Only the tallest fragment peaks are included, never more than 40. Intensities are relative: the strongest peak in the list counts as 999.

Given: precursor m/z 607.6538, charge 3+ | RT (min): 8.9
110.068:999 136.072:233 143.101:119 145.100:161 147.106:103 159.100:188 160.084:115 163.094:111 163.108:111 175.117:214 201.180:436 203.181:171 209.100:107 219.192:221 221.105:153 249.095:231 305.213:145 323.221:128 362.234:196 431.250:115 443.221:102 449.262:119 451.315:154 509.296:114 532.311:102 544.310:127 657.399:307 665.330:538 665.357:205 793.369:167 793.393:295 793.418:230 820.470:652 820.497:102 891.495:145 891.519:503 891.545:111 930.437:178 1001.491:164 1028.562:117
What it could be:
- [iTRAQ8plex]-GSTDQHAYIQQLR - high
Formula: C71[13C]7H125N24[15N]O25
Monoisotopic mass: 1819.9484 Da
Backbone bonds with an ion: 9 of 12
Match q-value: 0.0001
Order not shown by the fragments: T3-D4, Q10-L12
What each peak is: 175.12 y1, 544.31 y4, 657.40 y5, 820.47 y6, 891.50 y7, 1028.56 y8, 362.23 b1, 449.26 b2, 665.33 b4, 793.39 b5, 930.44 b6, 1001.49 b7, 431.25 b2-H2O, 532.31 b3-H2O, 209.10 int(HA), 110.07 immonium H, 136.07 immonium Y, 305.21 whole tag

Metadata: The sample was obtained from Arachis hypogaea. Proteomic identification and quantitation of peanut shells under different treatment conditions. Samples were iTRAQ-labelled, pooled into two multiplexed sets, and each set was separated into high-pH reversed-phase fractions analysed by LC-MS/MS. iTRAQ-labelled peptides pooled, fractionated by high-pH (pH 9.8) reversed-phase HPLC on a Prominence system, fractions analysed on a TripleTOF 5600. Sample details: run type: fraction series; material: shell; extract: high-pH reversed-phase peptide fraction; itraq channels: mixed treatment conditions. The protease here was trypsin. Run on TripleTOF 5600.